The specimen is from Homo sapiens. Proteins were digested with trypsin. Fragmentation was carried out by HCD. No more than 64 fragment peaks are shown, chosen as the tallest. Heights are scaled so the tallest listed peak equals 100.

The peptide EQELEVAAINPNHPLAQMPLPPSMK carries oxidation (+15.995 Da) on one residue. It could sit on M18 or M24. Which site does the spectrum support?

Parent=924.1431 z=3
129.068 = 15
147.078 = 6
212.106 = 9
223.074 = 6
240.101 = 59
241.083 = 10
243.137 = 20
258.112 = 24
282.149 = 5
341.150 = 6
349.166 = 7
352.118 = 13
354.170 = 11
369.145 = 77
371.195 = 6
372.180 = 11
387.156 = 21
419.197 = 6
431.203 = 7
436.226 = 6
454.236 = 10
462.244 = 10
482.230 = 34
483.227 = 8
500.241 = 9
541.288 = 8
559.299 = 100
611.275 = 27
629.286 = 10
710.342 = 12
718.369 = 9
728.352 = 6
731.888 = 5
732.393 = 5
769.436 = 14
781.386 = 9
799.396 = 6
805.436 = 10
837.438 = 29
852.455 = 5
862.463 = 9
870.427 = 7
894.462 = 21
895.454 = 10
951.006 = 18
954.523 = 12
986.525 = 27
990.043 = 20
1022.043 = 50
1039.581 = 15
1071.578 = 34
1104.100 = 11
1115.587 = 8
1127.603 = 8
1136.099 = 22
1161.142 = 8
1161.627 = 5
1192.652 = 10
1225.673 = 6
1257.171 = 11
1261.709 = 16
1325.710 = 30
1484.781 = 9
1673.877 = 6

Modified at M18: EQELEVAAINPNHPLAQM(ox)PLPPSMK. For y(4) at 462.244, y(5) at 559.299 and y(7) at 769.436, M18 gives a match and placement on M24 gives none.

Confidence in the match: very high
Fragment assignments: 212.106: internal NP; 240.101: b(2)-H2O; 241.083: b(2)-NH3; 243.137: internal EL; 258.112: b(2); 282.149: internal PPS; 349.166: internal PNH; 354.170: internal ELE-H2O; 369.145: b(3)-H2O; 371.195: internal QEL; 372.180: internal ELE; 387.156: b(3); 462.244: y(4); 482.230: b(4)-H2O; 500.241: b(4); 541.288: y(5)-H2O; 559.299: y(5); 611.275: b(5)-H2O; 629.286: b(5); 710.342: b(6)-H2O; 728.352: b(6); 731.888: y(13) 2+; 732.393: y(13) 2+ iso1; 769.436: y(7); 781.386: b(7)-H2O; 799.396: b(7); 805.436: y(15)-CH4SO 2+; 837.438: y(15) 2+; 862.463: y(16)-CH4SO 2+; 870.427: b(8); 894.462: y(16) 2+; 951.006: y(17) 2+; 954.523: y(18)-CH4SO 2+; 986.525: y(18) 2+; 990.043: y(19)-CH4SO 2+; 1022.043: y(19) 2+; 1039.581: y(20)-CH4SO 2+; 1071.578: y(20) 2+; 1104.100: y(21)-CH4SO 2+; 1136.099: y(21) 2+; 1192.652: y(22) 2+; 1257.171: y(23) 2+; 1261.709: y(12)-CH4SO; 1325.710: y(12); 1673.877: y(15)